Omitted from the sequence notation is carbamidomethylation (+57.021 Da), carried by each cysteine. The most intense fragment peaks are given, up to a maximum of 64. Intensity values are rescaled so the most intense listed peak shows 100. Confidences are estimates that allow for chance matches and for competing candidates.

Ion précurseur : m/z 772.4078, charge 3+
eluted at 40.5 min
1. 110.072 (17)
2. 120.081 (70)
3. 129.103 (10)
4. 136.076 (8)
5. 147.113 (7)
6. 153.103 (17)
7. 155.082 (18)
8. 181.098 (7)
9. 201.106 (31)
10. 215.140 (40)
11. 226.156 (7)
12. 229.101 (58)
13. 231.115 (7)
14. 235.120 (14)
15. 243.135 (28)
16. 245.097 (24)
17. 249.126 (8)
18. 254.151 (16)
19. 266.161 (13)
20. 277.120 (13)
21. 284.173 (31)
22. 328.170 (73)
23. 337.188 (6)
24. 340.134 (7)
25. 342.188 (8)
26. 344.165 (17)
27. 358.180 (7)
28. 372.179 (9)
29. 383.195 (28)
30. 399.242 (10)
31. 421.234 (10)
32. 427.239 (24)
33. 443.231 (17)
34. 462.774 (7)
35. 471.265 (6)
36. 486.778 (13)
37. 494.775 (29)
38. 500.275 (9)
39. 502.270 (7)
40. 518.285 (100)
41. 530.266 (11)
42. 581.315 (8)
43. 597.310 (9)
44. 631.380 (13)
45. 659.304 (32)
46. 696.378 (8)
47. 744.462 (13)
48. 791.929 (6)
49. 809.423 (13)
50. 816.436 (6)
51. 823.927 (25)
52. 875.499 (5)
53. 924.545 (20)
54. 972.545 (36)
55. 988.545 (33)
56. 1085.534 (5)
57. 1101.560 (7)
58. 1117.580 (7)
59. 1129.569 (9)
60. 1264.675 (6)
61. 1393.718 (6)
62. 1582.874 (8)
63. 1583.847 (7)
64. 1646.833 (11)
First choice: IEPMVVPGVEFEPM[+15.9949]LIPHHK - 98%
Modifications: oxidation on M14
Theoretical neutral mass: 2314.1854 Da
Precursor mass error: +7.0 ppm
Share of listed intensity explained: 63%
Backbone bonds with an ion: 12 of 19
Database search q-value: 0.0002
Source protein: Triacylglycerol hydrolase DDHD2 (DDHD2, O94830)
Precursor neutral mass: 2314.202 Da
Residues the ladder does not order: P3-V6, P7-V9, P13-M14
Marked peaks:
- imm H, 110.072
- imm F, 120.081
- y1-H2O, 129.103
- y1, 147.113
- a2, 215.140
- b2, 243.135
- int(VPG), 254.151
- y2-H2O, 266.161
- y2, 284.173
- int(PMV), 328.170
- int(PM[+15.9949]L), 358.180
- int(PHH), 372.179
- int(PGVE), 383.195
- y3, 421.234
- int(PMVV), 427.239
- y8-CH4SO^2+, 462.774
- int(PM[+15.9949]LI), 471.265
- y8^2+, 494.775
- y4-H2O, 500.275
- y4, 518.285
- int(PGVEF), 530.266
- int(PMVVPG), 581.315
- int(PGVEFE), 659.304
- y6, 744.462
- y14-CH4SO^2+, 791.929
- y14^2+, 823.927
- y8-CH4SO, 924.545
- y8, 988.545
- y19^2+, 1101.560
- y9, 1117.580
- y10, 1264.675
- y11, 1393.718
- y14, 1646.833

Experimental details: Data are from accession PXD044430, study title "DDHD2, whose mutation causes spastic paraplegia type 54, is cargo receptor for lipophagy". The biological material was derived from Homo sapiens. The sample: strain: 293T; material: cell lysate; genotype: FLAG-DDHD2 overexpression; treatment: oleic acid; extract: anti-FLAG immunoprecipitation. The digesting enzyme was trypsin. Instrument: Orbitrap Fusion Lumos (fragmentation by HCD).